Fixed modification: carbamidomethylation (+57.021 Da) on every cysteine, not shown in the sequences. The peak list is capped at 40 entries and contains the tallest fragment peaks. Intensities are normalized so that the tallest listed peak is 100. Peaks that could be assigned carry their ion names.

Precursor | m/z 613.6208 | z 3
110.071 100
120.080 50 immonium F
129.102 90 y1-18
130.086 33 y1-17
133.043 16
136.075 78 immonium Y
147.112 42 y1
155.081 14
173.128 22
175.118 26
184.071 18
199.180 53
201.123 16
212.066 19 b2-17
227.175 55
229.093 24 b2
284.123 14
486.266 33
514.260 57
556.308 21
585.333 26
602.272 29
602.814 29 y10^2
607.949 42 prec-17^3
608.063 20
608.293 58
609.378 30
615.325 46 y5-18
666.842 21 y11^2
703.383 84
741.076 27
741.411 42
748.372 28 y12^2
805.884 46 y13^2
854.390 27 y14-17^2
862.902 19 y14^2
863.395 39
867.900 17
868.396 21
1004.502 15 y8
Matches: {"NNDYQSIEELKD[-18.0106]NFK": 0.45, "NNDYQSIE[-18.0106]ELKDNFK": 0.15, "NNDYQSIEE[-18.0106]LKDNFK": 0.15, "NNDYQS[-18.0106]IEELKDNFK": 0.10}
Observed mass: 1837.841 Da

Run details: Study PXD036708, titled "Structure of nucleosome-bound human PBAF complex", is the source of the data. The sample was obtained from Homo sapiens. PBAF (expressed in Expi293F cells) mixed 1:1 with acetylated nucleosome plus ADP-BeF3, cross-linked with DSS, acetone precipitated, reduced, alkylated, trypsin digested, C18 desalted; EASY-nLC, Q Exactive DDA, pLink2 analysis. Experimental condition: strain: Expi293F; material: purified recombinant PBAF complex bound to acetylated nucleosome; treatment: DSS cross-linking with ADP-BeF3. Proteolytic enzyme: trypsin. Precursors were fragmented using HCD; instrument: Q Exactive.